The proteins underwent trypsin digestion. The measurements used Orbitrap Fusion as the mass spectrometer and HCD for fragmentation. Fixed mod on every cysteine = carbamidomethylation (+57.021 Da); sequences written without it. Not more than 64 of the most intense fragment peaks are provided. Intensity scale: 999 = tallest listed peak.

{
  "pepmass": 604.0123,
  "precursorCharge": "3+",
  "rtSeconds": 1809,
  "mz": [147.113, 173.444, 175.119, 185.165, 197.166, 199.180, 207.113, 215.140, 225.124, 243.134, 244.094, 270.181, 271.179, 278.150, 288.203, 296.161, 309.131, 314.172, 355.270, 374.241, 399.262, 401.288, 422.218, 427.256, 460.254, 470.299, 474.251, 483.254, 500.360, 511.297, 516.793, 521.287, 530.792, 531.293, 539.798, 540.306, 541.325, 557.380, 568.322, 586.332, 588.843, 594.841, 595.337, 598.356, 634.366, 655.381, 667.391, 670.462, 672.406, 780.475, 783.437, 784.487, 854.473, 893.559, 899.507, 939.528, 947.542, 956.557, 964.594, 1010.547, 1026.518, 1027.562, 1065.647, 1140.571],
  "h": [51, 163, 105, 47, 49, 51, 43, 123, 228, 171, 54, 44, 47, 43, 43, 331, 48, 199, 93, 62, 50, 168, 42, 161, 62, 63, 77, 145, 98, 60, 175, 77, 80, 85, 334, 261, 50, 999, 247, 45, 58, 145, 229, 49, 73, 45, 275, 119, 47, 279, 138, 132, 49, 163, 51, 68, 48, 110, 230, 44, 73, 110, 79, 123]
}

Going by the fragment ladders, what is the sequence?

Precursor (3+) at m/z 604.0123: neutral mass 1809.015 Da.

y fragments, read from the C-terminus, starting with one water and one proton (19.018):
y1 175.119: +156.101 = R
y2 288.203: +113.084 = L/I
y3 401.288: +113.085 = L/I
y4 500.360: +99.072 = V
y5 557.380: +57.020 = G
y6 670.462: +113.082 = L/I
y ion 956.557: +286.095 = an open gap
Last y ion to whole peptide (MH+): 853.47 = an open gap

Stepping through the b ions from the N-terminus, beginning from a proton (1.007):
b ion 355.270: +354.263 = an open gap
b ion 470.299: +115.029 = D
b ion 598.356: +128.057 = Q
b ion 655.381: +57.025 = G
b ion 783.437: +128.056 = Q
b ion 854.473: +71.036 = A
b ion 1026.518: +172.045 = perhaps D + G (order unknown)
b ion 1140.571: +114.053 = N

Result: (354.263 Da)DQGQA(172.045 Da)NLGVLLR, incomplete where a mass is shown. I and L are not distinguished.

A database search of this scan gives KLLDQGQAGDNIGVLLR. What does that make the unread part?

KLL weighs 354.263, for the gap of 354.263.
GD weighs 172.048, for the gap of 172.045.
The peptide's calculated mass is 1809.011 Da.

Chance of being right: 99%
Assigned peaks:
* 557.38 = y5
* 401.29 = y3
* 783.44 = b7
* 1140.57 = b11
* 670.46 = y6
* 956.56 = y9
* 175.12 = y1
* 500.36 = y4
* 355.27 = b3
* 1026.52 = b10
* 939.53 = y9-NH3
* 470.30 = b4
* 244.09 = int AGD
* 598.36 = b5
* 854.47 = b8
* 271.18 = y2-NH3
* 655.38 = b6
* 270.18 = int IGV
* 288.20 = y2